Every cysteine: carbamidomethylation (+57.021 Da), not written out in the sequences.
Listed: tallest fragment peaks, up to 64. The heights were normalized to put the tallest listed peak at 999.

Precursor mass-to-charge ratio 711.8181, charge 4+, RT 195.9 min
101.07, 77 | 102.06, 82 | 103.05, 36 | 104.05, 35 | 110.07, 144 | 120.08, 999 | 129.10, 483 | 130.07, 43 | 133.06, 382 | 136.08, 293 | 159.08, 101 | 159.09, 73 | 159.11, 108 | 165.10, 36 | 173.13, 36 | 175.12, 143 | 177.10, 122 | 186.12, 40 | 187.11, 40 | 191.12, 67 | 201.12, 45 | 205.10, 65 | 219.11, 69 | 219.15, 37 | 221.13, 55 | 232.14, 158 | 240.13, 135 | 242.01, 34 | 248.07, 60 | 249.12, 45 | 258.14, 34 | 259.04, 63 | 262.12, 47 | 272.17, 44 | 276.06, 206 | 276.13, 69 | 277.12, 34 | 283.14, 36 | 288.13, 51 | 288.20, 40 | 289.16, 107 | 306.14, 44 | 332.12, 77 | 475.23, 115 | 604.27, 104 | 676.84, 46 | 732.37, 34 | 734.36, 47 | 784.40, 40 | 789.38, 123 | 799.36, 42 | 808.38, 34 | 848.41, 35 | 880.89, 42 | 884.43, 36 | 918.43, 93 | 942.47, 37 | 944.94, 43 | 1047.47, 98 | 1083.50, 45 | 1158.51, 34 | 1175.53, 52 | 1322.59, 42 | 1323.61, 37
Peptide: N(+0.98)CFASVFEKYFQFQEEGKEGENR
Est. probability: 0.99
PTMs: deamidation on N1; Share of listed intensity explained: 59%; Backbone bonds with an ion: 14 of 22; Protein: Actin-related protein 2/3 complex subunit 2 (ARPC2, O15144); Species: Homo sapiens; Residues the ladder does not order: N1-C2, F3-E8, F11-Q12, G20-E21
Assignments: immonium Q at 101.07 | immonium E at 102.06 | immonium F at 120.08 | immonium Y at 136.08 | int(AS) at 159.08 | int(SV-CO) at 159.11 | y1 at 175.12 | int(GK) at 186.12 | int(SV) at 187.11 | int(FA-CO) at 191.12 | int(FA) at 219.11 | int(EK-H2O) at 240.13 | a2 at 248.07 | int(EK) at 258.14 | b2-NH3 at 259.04 | b2 at 276.06 | int(FQ) at 276.13 | int(FAS-H2O) at 288.13 | y2 at 289.16 | int(FAS) at 306.14 | y4 at 475.23 | y5 at 604.27 | y6 at 732.37 | y7 at 789.38 | y13 2+ at 799.36 | y14 2+ at 880.89 | y8 at 918.43 | y15 2+ at 944.94 | y9 at 1047.47 | y10-NH3 at 1158.51 | y10 at 1175.53 | y11 at 1322.59

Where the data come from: Source species: Homo sapiens. The sample: material: peripheral blood mononuclear cells; treatment: inflammatory stimulation; extract: nuclear proteins; method: Q Exactive LC-MS/MS. Cleaved with trypsin. Acquired with HCD fragmentation.